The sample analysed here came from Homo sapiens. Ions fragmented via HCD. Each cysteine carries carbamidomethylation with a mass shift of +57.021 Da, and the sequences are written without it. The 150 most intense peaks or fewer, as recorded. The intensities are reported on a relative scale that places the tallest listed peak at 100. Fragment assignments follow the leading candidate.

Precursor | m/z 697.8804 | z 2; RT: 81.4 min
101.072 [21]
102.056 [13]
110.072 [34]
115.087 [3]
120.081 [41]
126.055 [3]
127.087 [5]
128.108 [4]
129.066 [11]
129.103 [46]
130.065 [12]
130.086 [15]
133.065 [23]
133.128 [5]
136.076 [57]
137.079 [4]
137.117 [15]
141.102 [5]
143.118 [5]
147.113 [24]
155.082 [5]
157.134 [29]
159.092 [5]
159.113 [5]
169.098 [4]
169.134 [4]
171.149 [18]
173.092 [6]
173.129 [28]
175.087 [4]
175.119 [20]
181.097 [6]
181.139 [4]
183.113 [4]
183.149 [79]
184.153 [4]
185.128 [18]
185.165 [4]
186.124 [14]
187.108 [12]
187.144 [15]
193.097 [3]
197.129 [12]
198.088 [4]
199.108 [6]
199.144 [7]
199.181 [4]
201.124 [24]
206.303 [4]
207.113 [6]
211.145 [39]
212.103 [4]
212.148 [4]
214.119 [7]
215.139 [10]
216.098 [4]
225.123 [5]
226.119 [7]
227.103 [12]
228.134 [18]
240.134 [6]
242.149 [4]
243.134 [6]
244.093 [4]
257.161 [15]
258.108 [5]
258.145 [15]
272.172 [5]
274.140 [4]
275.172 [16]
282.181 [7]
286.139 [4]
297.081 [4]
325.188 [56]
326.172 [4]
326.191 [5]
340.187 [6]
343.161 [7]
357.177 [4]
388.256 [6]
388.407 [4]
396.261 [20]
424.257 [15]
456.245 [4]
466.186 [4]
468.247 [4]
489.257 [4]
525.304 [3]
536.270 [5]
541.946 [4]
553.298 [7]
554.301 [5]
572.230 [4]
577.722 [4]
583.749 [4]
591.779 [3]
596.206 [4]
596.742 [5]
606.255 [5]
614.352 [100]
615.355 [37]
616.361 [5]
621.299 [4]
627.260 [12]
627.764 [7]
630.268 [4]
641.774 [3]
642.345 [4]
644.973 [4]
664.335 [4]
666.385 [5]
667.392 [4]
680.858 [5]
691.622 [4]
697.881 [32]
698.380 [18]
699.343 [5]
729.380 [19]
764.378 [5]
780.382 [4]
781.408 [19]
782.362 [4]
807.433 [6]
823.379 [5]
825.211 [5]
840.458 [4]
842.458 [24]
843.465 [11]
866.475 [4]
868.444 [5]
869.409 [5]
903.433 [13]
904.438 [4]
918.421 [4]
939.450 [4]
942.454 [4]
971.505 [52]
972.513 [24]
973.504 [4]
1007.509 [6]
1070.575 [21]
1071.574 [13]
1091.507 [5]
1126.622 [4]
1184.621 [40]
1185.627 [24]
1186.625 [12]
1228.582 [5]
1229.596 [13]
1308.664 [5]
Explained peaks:
ion	m/z
imm. Q	101.072
imm. E	102.056
y1-H2O	129.103
y1-NH3	130.086
y1	147.113
a2	183.149
a2 13C	184.153
int. NV-CO	186.124
int. PE-CO	199.108
b2	211.145
b2 13C	212.148
int. NV	214.119
int. EI-CO	215.139
int. EI-H2O	225.123
int. PE	227.103
int. LN	228.134
int. IQ	242.149
int. EI	243.134
y2-H2O	257.161
y2-NH3	258.145
y2	275.172
b3	325.188
int. IDP	326.172
b3 13C	326.191
int. PEI	340.187
int. NVE	343.161
y3	388.256
a4	396.261
b4	424.257
int. LNVE	456.245
int. PEIQ	468.247
a5	525.304
b5-NH3	536.270
b5	553.298
y5	614.352
y5 13C	615.355
y5 13C2	616.361
b6	666.385
precursor²⁺	697.881
precursor²⁺ 13C	698.380
y6	729.380
b7-NH3	764.378
b7	781.408
y7	842.458
y7 13C	843.465
y8	971.505
y8 13C	972.513
b9	1007.509
y9	1070.575
y9 13C	1071.574
y10	1184.621
y10 13C	1185.627
y10 13C2	1186.625
Peptide call: PLNVEIDPEIQK 70%; else PLNVELDPEIQK 25%
Mass alone cannot separate the I and L versions.
Measured neutral mass: 1393.746 Da